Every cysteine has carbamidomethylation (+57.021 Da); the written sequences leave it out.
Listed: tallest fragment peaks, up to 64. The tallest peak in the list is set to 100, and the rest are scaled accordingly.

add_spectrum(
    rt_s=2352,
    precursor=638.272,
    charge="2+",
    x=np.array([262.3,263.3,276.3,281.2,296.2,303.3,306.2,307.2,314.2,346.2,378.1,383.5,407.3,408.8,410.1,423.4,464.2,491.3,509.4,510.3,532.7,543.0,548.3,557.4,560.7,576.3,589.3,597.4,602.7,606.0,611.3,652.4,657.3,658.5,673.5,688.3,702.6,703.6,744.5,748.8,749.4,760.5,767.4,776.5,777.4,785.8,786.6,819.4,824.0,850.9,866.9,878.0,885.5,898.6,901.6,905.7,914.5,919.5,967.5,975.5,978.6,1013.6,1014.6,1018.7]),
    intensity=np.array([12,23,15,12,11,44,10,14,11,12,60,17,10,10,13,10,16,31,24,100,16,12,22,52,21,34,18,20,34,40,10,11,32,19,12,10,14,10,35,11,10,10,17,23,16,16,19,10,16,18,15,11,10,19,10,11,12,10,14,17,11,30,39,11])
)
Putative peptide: DM(+15.99)DLQM(+15.99)SFTR [almost certain]
Mods: oxidation on M2 and oxidation on M6
Theoretical neutral mass: 1274.5271 Da
Intensity explained: 25%
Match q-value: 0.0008
Observed mass: 1274.529 Da
Peak assignments:
* 263.3 = b2
* 276.3 = y2
* 378.1 = b3
* 423.4 = y3
* 491.3 = b4
* 510.3 = y4
* 657.3 = y5
* 898.6 = y7
* 1013.6 = y8

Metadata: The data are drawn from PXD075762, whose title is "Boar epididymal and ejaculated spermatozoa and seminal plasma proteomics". Sample species: Sus scrofa domesticus. The digestion used trypsin. Note that the data were acquired on LTQ Orbitrap Velos with CID fragmentation. Fragment tolerance: 0.5 m/z.